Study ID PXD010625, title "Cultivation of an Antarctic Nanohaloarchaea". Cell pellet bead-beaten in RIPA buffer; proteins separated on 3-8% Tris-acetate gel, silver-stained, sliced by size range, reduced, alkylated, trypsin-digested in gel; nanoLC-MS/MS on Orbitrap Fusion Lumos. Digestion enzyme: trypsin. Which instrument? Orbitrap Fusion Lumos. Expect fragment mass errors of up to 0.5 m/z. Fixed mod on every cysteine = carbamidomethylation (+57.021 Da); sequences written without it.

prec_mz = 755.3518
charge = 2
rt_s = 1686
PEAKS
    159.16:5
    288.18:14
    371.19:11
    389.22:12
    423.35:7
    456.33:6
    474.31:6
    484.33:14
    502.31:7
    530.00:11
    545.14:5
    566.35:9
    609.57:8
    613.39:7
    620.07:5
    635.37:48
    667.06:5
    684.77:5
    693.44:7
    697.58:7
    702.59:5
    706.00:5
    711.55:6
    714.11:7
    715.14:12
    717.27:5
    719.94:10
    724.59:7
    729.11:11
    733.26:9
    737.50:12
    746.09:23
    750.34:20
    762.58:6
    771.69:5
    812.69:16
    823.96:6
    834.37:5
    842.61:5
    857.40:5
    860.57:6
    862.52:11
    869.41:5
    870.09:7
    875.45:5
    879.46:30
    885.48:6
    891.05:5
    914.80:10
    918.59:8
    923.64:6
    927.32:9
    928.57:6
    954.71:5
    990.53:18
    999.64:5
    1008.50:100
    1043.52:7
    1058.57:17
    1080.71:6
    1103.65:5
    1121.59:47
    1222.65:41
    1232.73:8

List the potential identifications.
TGETLEEDPDYIK
How sure: very high, 99%

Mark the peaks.
| m/z | ion |
|---|---|
| 1008.50 | y8 |
| 635.37 | y5 |
| 1121.59 | y9 |
| 1222.65 | y10 |
| 879.46 | y7 |
| 750.34 | y6 |
| 990.53 | y8-18 |
| 288.18 | b3 |
| 484.33 | b5-18 |
| 389.22 | b4 |
| 371.19 | b4-18 |
| 862.52 | y7-17 |
| 613.39 | b6-18 |
| 502.31 | b5 |
| 423.35 | y3 |
| 474.31 | a5 |
| 875.45 | b8 |
| 159.16 | b2 |
| 1103.65 | y9-18 |
| 857.40 | b8-18 |